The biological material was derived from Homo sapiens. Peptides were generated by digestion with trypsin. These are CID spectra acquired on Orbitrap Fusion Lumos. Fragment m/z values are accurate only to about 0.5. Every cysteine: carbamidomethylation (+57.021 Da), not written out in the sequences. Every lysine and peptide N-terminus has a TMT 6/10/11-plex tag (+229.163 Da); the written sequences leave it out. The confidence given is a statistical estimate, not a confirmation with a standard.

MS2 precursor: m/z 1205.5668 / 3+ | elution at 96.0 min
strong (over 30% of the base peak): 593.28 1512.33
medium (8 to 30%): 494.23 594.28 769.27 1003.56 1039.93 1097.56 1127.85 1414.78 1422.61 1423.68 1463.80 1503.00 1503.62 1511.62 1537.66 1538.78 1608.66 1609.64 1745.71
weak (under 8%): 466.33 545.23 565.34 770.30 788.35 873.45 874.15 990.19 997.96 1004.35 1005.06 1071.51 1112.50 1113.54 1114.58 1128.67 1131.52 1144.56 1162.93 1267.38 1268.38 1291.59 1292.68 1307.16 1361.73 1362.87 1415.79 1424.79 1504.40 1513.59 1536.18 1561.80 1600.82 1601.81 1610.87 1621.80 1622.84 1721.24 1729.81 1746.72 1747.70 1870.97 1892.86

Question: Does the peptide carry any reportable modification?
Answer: None to report.

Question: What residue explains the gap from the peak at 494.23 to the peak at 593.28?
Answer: They sit 99.05 apart, and that matches valine (V) (residue mass 99.07).

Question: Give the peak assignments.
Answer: 593.28 b3; 494.23 b2; 1609.64 y13 isotope; 1537.66 y12; 1422.61 y11; 1608.66 y13; 1127.85 y18++; 594.28 b3 isotope; 769.27 y12++; 1511.62 y25++; 1414.78 y23++; 1538.78 y12 isotope; 1039.93 b16++; 1503.00 y25-H2O++ or y25-NH3++; 1423.68 y11 isotope; 1003.56 y8 or a7; 1745.71 y14; 1746.72 y14 isotope; 1361.73 b10; 873.45 y14++; 565.34 a3; 1291.59 y10; 1362.87 b10 isotope; 1131.52 y9; 1892.86 y15; 788.35 y6; 545.23 y4; 466.33 a2; 1621.80 b12; 1622.84 b12 isotope

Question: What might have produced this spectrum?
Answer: TYVPPPFSQDLFTFHADMCQSQNEELQR
Confidence in the match: very strong, 99%

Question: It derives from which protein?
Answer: Afamin (AFM, P43652), residues 518 to 545.